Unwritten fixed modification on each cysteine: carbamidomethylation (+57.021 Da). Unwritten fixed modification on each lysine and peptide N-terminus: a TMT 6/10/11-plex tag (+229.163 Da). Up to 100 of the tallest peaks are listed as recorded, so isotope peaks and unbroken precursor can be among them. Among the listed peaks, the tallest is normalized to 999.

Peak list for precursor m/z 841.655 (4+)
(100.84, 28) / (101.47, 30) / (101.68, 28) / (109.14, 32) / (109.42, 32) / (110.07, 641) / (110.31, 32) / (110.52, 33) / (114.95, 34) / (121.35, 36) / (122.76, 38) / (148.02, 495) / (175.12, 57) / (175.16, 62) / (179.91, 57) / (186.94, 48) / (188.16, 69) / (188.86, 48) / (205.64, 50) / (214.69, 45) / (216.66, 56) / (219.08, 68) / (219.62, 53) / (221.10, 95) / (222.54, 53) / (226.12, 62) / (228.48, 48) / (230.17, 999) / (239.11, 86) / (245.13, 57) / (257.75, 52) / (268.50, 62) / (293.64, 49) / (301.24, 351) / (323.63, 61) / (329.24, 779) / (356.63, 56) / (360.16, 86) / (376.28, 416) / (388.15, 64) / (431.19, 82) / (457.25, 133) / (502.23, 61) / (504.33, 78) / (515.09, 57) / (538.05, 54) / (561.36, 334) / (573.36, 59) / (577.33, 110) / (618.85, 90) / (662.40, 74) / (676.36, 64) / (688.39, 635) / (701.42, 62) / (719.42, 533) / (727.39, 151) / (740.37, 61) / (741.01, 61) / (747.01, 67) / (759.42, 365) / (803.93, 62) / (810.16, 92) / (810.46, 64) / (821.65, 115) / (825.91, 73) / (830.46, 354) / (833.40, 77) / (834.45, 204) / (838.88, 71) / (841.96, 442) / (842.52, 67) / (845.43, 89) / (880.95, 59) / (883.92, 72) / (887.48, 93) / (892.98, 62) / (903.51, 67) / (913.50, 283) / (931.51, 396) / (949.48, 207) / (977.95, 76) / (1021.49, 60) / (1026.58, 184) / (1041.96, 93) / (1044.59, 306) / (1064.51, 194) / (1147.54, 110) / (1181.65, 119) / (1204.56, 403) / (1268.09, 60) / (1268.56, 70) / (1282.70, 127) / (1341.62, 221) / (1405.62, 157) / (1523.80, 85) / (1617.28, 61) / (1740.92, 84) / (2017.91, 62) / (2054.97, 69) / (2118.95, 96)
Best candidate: VPFDAATLHTSTAM(ox)AAQHGM(ox)DDDGTGQK
Reliability: 0.99
Modified residues: oxidation on M14 and oxidation on M20; Theoretical neutral mass: 3362.5913 Da; Matched intensity: 68%; Backbone bonds with an ion: 19 of 27; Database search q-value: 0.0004; Protein: Gelsolin (Gsn, P13020); Position in protein: 418-445; Observed mass: 3362.591 Da
Peaks accounted for:
230.17  whole tag
329.24  b1
110.07  immonium H
688.39  b4
719.42  y5
376.28  y1
1204.56  y10-CH4SO
931.51  b7
759.42  b5
830.46  b6
301.24  a1
561.36  y3
1044.59  b8
913.50  b7-H2O
1341.62  y11-CH4SO
949.48  y7
834.45  y6
1064.51  y8
1026.58  b8-H2O
1405.62  y11
1282.70  b10
1181.65  b9
1147.54  y9-CH4SO
2118.95  y19-CH4SO
221.10  internal HT-H2O
360.16  internal PFD
239.11  internal HT
1523.80  b13-H2O
431.19  internal PFDA
504.33  y2
662.40  y4
1268.56  y10
219.08  internal AM(ox)
903.51  a7
676.36  b11-H2O++
2017.91  y18-CH4SO
701.42  y5-H2O
502.23  internal PFDAA
573.36  b3
245.13  internal PF

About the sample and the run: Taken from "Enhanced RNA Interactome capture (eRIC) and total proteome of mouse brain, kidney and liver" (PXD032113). The sample analysed here came from Mus musculus. Experimental condition: strain: C57BL/6J; genotype: wild type. Digest: trypsin. The instrument used was Orbitrap Fusion Lumos.